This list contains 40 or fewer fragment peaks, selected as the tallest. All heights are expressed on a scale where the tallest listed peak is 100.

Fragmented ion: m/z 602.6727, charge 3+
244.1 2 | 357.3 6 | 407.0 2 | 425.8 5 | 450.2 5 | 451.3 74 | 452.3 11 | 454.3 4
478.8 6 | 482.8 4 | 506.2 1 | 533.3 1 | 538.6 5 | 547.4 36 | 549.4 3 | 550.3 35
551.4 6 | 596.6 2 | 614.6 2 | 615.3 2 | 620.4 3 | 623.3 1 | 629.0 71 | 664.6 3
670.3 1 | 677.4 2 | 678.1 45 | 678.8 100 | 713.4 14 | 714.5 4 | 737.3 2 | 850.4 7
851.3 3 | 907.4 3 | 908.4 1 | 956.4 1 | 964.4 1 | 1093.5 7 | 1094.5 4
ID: (itraq8)-NGFGGIGGEYVK(itraq8), 0.99
Error: +1.6 ppm; Share of listed intensity explained: 85%; Cleavages seen: 8 of 11; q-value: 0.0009; Protein match: Dihydroorotate dehydrogenase (fumarate) (URA1, P28272); Observed mass: 1804.996 Da
Peaks accounted for:
y3(2+) 357.3
b6(2+) 425.8
y5(2+) 450.2
y1 451.3
y1 iso1 452.3
b7(2+) 454.3
y6(2+) 478.8
b8(2+) 482.8
b9(2+) 547.4
y2 550.3
y2 iso1 551.4
b3 623.3
b10(2+) 629.0
b11(2+) 678.8
y3 713.4
y3 iso1 714.5
b5 737.3
b6 850.4
b6 iso1 851.3
b7 907.4
b7 iso1 908.4
y6 956.4
b8 964.4
b9 1093.5
b9 iso1 1094.5

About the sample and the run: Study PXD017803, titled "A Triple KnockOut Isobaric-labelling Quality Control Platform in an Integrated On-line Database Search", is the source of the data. The material is from Saccharomyces cerevisiae. Digestion was done with trypsin. Fragmentation: CID. The fragment scans are low resolution (about ±0.5 m/z).